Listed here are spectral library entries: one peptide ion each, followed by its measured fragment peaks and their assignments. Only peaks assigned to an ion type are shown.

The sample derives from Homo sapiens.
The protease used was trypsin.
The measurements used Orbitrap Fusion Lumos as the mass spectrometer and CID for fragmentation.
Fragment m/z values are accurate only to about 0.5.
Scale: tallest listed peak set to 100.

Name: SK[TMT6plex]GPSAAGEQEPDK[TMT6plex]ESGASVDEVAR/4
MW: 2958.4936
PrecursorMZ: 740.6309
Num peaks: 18
507.69 11 b9++
571.90 19 b10++
589.32 8 y5
636.44 53 b11++
649.68 12 y16+++
657.52 12 b15+++
686.53 15 b5 or b16+++
775.42 6 y7
839.47 9 y23+++
845.17 100 y14++
903.38 4 y9
909.79 27 y15++
973.74 21 y16++
990.53 6 y10
1014.49 5 b9
1038.31 15 y17++
1066.81 30 y18++
1102.34 8 y19++
Chance of being right: 0.99

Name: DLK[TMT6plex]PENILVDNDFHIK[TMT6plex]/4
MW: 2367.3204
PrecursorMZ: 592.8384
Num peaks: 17
229.11 2 b2
376.29 9 y1
377.24 2 y1 isotope
489.32 6 y2
490.33 2 y2 isotope
520.39 41 b7++
559.50 22 y7++
577.10 22 b8++
586.40 23 b3
587.41 8 b3 isotope
608.77 27 y8++
665.60 100 y9++
722.16 12 y10++
779.20 23 y11++
812.47 2 b5
843.62 4 y12++
892.27 13 y13++
Chance of being right: 0.99

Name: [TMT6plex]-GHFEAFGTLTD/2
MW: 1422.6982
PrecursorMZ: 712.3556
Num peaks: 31
235.04 3 y2
330.13 2 y3-H2O
348.18 3 y3
424.10 4 b2
459.79 8 b6++
488.29 12 b7++ or y5-H2O
506.22 3 y5
529.77 100 b8-H2O++
538.85 31 b8++
571.27 4 b3
586.34 71 b9-H2O++
595.37 21 b9++
635.29 1 y6-H2O
636.91 49 b10-H2O++
645.86 50 b10++
653.24 9 y6
654.05 2 y6 isotope
700.35 7 b4
701.37 3 b4 isotope
703.45 24 prec-H2O++
724.34 3 y7
771.35 20 b5
772.37 3 b5 isotope
918.48 23 b6
919.56 5 b6 isotope
975.48 8 b7
976.47 2 b7 isotope
1058.51 5 b8-H2O
1076.53 11 b8
1077.55 3 b8 isotope
1189.65 5 b9
Chance of being right: 0.99

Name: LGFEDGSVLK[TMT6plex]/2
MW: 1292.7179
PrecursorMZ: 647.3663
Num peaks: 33
376.29 52 y1
377.28 4 y1 isotope
447.22 6 b4
489.37 100 y2
490.32 12 y2 isotope
544.24 2 b5-H2O
562.21 19 b5
563.07 4 b5 isotope
588.43 28 y3
589.44 4 y3 isotope
601.28 3 b6-H2O
619.23 4 b6
638.44 15 prec-H2O++
675.42 11 y4
676.40 3 y4 isotope
688.27 6 b7-H2O
689.34 2 b7-H2O isotope
706.30 5 b7
732.50 24 y5
733.49 6 y5 isotope
777.38 2 a8
787.32 26 b8-H2O
788.31 6 b8-H2O isotope
805.36 20 b8
806.34 5 b8 isotope
847.52 16 y6
848.54 4 y6 isotope
900.43 12 b9-H2O
901.42 4 b9-H2O isotope
918.42 16 b9
919.39 4 b9 isotope
976.55 4 y7
977.49 2 y7 isotope
Chance of being right: 0.99